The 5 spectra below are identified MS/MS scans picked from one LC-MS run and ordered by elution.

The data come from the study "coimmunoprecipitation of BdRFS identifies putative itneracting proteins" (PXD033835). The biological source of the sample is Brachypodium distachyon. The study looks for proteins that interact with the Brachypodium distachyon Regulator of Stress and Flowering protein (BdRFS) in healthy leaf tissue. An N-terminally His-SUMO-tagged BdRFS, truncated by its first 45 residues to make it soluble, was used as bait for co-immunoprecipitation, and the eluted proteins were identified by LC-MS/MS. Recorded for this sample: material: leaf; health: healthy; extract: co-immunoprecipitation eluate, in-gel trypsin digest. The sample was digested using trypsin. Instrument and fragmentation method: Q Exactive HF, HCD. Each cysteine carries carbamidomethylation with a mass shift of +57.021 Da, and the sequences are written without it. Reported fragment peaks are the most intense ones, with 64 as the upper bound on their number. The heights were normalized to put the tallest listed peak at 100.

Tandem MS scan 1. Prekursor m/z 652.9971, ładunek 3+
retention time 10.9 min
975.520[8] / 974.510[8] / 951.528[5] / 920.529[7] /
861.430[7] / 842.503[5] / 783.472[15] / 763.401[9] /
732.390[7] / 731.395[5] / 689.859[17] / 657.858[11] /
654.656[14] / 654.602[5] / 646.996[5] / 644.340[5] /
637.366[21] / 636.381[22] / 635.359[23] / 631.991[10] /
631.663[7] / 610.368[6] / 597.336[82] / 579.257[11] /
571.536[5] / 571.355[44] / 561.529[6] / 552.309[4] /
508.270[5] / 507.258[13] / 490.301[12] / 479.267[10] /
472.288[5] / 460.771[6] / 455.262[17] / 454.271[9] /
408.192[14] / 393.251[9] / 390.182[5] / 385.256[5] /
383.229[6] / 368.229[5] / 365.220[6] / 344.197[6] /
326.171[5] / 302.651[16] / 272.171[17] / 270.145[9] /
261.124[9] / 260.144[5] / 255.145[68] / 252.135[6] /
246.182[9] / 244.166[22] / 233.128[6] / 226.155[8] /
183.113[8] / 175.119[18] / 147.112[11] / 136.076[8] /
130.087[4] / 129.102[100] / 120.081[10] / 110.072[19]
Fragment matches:
129.10 → y1-H2O
244.17 → y2
110.07 → imm(H)
689.86 → y12^2
455.26 → y4
783.47 → y7
147.11 → y1
657.86 → y12-CH4SO^2
579.26 → b5
631.99 → prec-CH4SO^3 isotope
120.08 → imm(F)
763.40 → y13^2
226.16 → y2-H2O
920.53 → y8
631.66 → prec-CH4SO^3
460.77 → y8^2
647.00 → prec-H2O^3
731.40 → y13-CH4SO^2
130.09 → y1-NH3
Ranked matches: {"DGMKFPDM[Oxidation]VHSLKPNPK": "90%"}
Modifications: oxidation on M8
Mass error: +5.0 ppm
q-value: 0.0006
Observed mass: 1955.969 Da
Stretches of unproven order: D1-K4, P6-V9, S11-K13, P14-N15

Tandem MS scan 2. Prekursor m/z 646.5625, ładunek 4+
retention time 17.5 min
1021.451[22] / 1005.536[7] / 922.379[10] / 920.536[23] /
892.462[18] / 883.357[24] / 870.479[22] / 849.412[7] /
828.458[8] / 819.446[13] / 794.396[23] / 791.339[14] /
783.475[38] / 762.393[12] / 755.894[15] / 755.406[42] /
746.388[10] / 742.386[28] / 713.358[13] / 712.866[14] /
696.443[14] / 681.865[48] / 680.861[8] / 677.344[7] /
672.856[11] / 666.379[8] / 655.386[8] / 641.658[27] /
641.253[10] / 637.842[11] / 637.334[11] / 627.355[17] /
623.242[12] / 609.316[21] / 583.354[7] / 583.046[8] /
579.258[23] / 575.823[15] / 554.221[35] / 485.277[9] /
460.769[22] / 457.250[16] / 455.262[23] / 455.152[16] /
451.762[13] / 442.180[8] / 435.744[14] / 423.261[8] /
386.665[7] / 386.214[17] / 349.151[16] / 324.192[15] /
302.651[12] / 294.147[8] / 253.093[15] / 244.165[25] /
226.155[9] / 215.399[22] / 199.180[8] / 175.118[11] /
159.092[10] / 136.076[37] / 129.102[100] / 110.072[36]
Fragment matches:
129.10 → y1-H2O
136.08 → imm(Y)
110.07 → imm(H)
554.22 → b5
883.36 → b8
794.40 → y14^2
892.46 → y8
349.15 → int YAN
455.15 → b4
253.09 → b2
712.87 → y13^2
623.24 → b6-H2O
762.39 → y14-CH4SO^2
641.25 → b6
828.46 → y8-CH4SO
442.18 → b8^2
294.15 → y2
680.86 → y13-CH4SO^2
677.34 → y12^2
1005.54 → y9
Ranked matches: {"DHSDVSNQLYANYAIGKDVQAM[Oxidation]K": "99%"}
Modifications: oxidation on M22
Mass error: +5.3 ppm
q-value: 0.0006
Observed mass: 2582.221 Da
Stretches of unproven order: D1-H2, S3-D4, N7-Q8, N12-A14, G16-A21, M22-K23

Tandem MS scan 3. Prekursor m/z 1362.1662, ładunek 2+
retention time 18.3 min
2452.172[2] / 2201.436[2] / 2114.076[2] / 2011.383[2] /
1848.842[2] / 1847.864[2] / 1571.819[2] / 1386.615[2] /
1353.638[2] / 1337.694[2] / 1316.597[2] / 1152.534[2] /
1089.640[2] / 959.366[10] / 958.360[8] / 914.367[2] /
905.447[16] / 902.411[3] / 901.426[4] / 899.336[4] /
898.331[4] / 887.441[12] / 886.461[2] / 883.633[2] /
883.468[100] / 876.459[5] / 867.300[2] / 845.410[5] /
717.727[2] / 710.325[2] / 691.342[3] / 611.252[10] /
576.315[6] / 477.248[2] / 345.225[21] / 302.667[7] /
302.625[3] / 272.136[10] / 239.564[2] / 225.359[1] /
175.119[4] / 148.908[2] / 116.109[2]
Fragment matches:
272.14 → b2
611.25 → b5
576.32 → y5
876.46 → y8
691.34 → y6
1353.64 → prec-NH3^2
1847.86 → b16
1152.53 → b10
477.25 → y4
1386.62 → b12
2452.17 → y22
1337.69 → y12
710.33 → b6
Ranked matches: {"RDHSDVSNQLYANYAIGKDVQAMK": "90%"}
Modifications: none
Mass error: +1.7 ppm
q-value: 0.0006
Observed mass: 2722.318 Da
Stretches of unproven order: R1-D2, H3-D5, S7-L10, Y11-A12, N13-I16, G17-K18, Q21-K24

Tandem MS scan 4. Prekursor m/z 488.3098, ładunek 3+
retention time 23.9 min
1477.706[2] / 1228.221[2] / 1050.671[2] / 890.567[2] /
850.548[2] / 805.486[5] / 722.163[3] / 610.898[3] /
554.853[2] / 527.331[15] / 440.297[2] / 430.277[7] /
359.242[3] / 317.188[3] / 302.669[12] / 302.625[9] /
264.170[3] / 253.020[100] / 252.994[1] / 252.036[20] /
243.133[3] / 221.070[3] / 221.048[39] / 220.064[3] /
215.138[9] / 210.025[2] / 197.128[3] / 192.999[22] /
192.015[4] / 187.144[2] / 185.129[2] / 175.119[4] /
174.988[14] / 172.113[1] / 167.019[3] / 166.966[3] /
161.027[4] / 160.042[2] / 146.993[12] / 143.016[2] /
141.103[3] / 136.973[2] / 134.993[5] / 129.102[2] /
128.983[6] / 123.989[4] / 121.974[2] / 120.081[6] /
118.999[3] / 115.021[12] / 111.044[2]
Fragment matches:
527.33 → y5
215.14 → a2
430.28 → y4
805.49 → b7-H2O
175.12 → y1
264.17 → y5^2
359.24 → y3
243.13 → b2
610.90 → y11^2
850.55 → y8
Ranked matches: {"ELITRPLLPAALR": "90%"}
Modifications: none
Mass error: +3.0 ppm
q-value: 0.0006
Observed mass: 1461.908 Da
Stretches of unproven order: E1-L2, I3-R5, P6-L8, A11-L12

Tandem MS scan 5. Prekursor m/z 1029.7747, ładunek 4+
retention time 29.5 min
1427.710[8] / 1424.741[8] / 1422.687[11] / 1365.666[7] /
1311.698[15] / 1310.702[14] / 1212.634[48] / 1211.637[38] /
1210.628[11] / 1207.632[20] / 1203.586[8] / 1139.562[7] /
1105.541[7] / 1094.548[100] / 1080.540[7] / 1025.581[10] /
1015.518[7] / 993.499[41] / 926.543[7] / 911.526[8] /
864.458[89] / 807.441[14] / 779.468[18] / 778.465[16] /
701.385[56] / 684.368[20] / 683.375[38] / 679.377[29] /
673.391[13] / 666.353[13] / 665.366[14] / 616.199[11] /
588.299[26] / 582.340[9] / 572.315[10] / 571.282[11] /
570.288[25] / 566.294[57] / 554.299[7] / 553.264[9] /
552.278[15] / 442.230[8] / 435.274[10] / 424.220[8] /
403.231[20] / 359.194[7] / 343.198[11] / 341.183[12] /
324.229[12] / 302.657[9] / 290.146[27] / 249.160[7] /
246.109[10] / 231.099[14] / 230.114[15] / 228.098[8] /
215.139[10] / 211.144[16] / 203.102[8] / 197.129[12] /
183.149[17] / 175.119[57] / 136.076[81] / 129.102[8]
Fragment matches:
1094.55 → y9
864.46 → y7
136.08 → imm(Y)
175.12 → y1
566.29 → y4
701.39 → b7
993.50 → y8
683.38 → b7-H2O
679.38 → y5
290.15 → y2
588.30 → b6
570.29 → b6-H2O
403.23 → y3
1207.63 → y10
183.15 → int IP-CO
211.14 → int IP
230.11 → int TQ
807.44 → y6
231.10 → int TE
673.39 → a7
197.13 → int IT-H2O
324.23 → int IPI
341.18 → b4-H2O
343.20 → int ITQ
1422.69 → y25^2
246.11 → b3
215.14 → int IT
572.32 → int PILTM[Oxidation]
442.23 → b5-H2O
911.53 → b9
203.10 → int TE-CO
228.10 → b3-H2O
1427.71 → y12
424.22 → y7-NH3^2
359.19 → b4
Ranked matches: {"TGSITQIPILTM[Oxidation]PNDDITHPTPDLTGYITEGQIYIDR": "90%"}
Modifications: oxidation on M12
Mass error: +7.0 ppm
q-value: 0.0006
Observed mass: 4115.070 Da
Stretches of unproven order: T1-S3, T5-Q6, P8-I9, L10-M12, P13-T25, G26-Y27